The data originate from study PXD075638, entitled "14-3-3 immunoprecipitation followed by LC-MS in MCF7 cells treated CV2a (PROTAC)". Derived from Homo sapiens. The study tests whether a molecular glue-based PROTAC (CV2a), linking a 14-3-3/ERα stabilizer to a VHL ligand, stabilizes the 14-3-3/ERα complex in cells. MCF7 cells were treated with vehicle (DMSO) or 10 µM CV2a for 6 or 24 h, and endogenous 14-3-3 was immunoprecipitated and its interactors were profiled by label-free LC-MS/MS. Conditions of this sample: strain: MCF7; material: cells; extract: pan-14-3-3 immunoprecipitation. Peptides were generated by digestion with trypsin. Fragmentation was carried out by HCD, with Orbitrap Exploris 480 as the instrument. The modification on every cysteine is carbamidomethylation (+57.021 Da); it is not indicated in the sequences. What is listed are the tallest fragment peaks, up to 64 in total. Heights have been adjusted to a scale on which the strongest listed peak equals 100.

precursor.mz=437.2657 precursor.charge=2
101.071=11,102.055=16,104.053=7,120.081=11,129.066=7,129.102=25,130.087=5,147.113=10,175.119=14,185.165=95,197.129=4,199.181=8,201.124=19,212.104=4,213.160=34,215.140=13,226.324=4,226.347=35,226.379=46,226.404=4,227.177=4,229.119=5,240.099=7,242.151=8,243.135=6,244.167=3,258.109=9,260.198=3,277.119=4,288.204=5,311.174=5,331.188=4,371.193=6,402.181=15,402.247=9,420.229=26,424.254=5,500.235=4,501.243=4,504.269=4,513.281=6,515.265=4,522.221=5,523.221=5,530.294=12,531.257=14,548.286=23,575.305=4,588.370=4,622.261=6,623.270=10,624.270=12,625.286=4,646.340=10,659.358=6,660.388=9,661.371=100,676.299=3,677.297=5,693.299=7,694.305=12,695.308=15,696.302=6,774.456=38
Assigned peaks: 101.07: imm(Q), 129.10: y1-H2O+, 130.09: y1-NH3+, 147.11: y1+, 185.17: a2+, 199.18: int LL-CO, 213.16: b2+, 227.18: int LL, 242.15: int LQ, 260.20: y2+, 331.19: y5++, 402.18: int LQC, 420.23: y3+, 515.27: int LLQC, 531.26: y4-NH3+, 548.29: y4+, 661.37: y5+, 774.46: y6+
Likeliest peptide: VLLQCLK
Confidence: almost certain
Modifications: only the fixed ones
Molecular formula: C39H72N10O10S
Precursor mass error: +1.7 ppm
Intensity explained: 52%
Bond coverage: 6 of 6
Observed mass: 872.517 Da
Order not fixed by the main ion series: none